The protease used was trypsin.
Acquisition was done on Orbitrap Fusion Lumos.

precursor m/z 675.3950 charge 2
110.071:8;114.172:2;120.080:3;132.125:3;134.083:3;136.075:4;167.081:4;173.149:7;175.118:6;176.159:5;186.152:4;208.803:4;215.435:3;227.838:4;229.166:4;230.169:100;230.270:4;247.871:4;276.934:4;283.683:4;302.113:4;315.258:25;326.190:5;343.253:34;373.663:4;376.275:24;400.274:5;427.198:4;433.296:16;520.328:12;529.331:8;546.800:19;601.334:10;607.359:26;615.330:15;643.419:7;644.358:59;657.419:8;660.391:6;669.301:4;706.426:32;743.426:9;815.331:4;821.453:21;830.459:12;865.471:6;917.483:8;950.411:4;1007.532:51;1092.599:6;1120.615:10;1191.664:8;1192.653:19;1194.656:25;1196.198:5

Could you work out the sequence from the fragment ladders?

The 2+ precursor ion, m/z 675.3950, has neutral mass 1348.775 Da.

y series (read from the C-terminus; start 19.018, water plus a proton):
y1 376.275: +357.257 = K(+229.16)
y2 433.296: +57.021 = G
y3 520.328: +87.032 = S
y4 607.359: +87.031 = S
y5 706.426: +99.067 = V
y6 821.453: +115.027 = D
y7 1007.532: +186.079 = W
From the last y ion to the intact peptide (MH+): 342.25 = L/I with the terminal +229.16

The b series goes from the N-terminus, and its starting value is a proton (1.007):
b1 343.253: +342.246 = L/I with the terminal +229.16
b2 529.331: +186.078 = W
b3 644.358: +115.027 = D
b4 743.426: +99.068 = V
b5 830.459: +87.033 = S
b6 917.483: +87.024 = S
Step from the last b ion to MH+ less water: 414.29 = a gap that could be G + K(+229.16)

The matching sequence is [TMT6plex]-IWDVSSGK[TMT6plex], which has a calculated mass of 1348.776 Da. The steps do not tell L from I, so the letters chosen there are not shown by the ladders.

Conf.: 0.99
Assignments: 230.169 = cleaved tag; 302.113 = WD internal; 315.258 = a1; 343.253 = b1; 376.275 = y1; 433.296 = y2; 520.328 = y3; 529.331 = b2; 607.359 = y4; 644.358 = b3; 706.426 = y5; 743.426 = b4; 821.453 = y6; 830.459 = b5; 917.483 = b6; 1007.532 = y7